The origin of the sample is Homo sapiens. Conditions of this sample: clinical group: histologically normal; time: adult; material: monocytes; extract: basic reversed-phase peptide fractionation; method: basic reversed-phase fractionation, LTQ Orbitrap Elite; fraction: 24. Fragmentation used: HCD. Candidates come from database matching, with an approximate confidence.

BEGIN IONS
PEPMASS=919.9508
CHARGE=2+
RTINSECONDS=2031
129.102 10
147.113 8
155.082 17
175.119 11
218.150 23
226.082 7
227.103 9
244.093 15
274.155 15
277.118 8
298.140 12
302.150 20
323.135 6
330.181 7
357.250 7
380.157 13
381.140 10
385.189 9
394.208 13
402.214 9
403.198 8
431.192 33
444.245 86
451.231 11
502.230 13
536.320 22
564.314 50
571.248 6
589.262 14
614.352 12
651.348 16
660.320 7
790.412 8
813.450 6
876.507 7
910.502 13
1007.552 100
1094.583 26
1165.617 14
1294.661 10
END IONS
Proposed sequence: ENPGFEASPPAQGIPEAK
Probability: 99%
Next best: none
Molecular formula: C81H123N21O28; Theoretical neutral mass: 1837.8846 Da; Precursor error: +1.3 ppm; Explained intensity: 81%; Protein: V-type immunoglobulin domain-containing suppressor of T-cell activation (VSIR, Q9H7M9); Protein positions: 241-258; Protein's organism: Homo sapiens; Residues whose order the peaks leave open: E1-N2, P3-F5, A11-Q12, G13-I14, P15-E16
Assigned peaks:
ion	m/z
y1-H2O	129.102
y1	147.113
internal PG	155.082
y2	218.150
b2-H2O	226.082
internal PE	227.103
b2	244.093
internal FE	277.118
internal PEA	298.140
internal PGF	302.150
b3-H2O	323.135
b4-H2O	380.157
b4-NH3	381.140
internal PPAQ	394.208
internal PGFE	431.192
y4	444.245
internal PPAQG	451.231
internal PGFEA	502.230
internal PPAQGI	564.314
internal PGFEAS	589.262
y6	614.352
y8	813.450
y9	910.502
y10	1007.552
y11	1094.583
y12	1165.617
y13	1294.661